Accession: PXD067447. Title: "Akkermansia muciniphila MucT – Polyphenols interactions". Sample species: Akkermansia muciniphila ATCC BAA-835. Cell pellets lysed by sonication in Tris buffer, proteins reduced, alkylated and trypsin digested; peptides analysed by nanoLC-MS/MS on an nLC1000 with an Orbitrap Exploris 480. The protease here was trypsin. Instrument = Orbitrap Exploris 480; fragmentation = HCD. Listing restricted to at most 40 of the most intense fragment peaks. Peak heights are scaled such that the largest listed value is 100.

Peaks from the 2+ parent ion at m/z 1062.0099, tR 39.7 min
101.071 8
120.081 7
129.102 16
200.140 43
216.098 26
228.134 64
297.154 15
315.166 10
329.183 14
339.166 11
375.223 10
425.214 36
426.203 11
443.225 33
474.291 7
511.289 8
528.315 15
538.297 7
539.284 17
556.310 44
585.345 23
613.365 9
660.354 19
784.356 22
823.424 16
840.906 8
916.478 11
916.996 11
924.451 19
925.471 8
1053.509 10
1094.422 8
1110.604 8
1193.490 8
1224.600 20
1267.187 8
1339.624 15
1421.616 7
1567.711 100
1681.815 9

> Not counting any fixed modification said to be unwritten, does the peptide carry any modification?
No, none to report.

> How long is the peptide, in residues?
19 residues.

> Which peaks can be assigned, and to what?
y3 at 375.223 | y4 at 474.291 | y6 at 660.354 | y7 at 823.424 | y8 at 924.451 | y11 at 1224.600 | y12 at 1339.624 | y14 at 1567.711 | y14^2 at 784.356 | y15^2 at 840.906 | b2 at 228.134 | b3 at 315.166 | b4 at 443.225 | b5 at 556.310 | y1-18 at 129.102 | b3-18 at 297.154 | b4-18 at 425.214 | b4-17 at 426.203 | b5-18 at 538.297 | b5-17 at 539.284 | a2 at 200.140 | a5 at 528.315 | parent-17^2 at 1053.509 | internal SQ at 216.098 | internal LSQ at 329.183 | imm(Q) at 101.071

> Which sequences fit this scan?
1) NLSQLPMDGGWTYGEVLDK | near certain

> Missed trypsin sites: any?
No, none.

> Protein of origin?
Sel1 domain protein repeat-containing protein (Amuc_2163, B2UPU2), residues 40 to 58.

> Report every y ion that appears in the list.
y3, y4, y6, y7, y8, y11, y12, y14 and y15.

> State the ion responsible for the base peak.
The ion y14 gives the peak at m/z 1567.711; it corresponds to the last 14 residues (PMDGGWTYGEVLDK), charge 1+.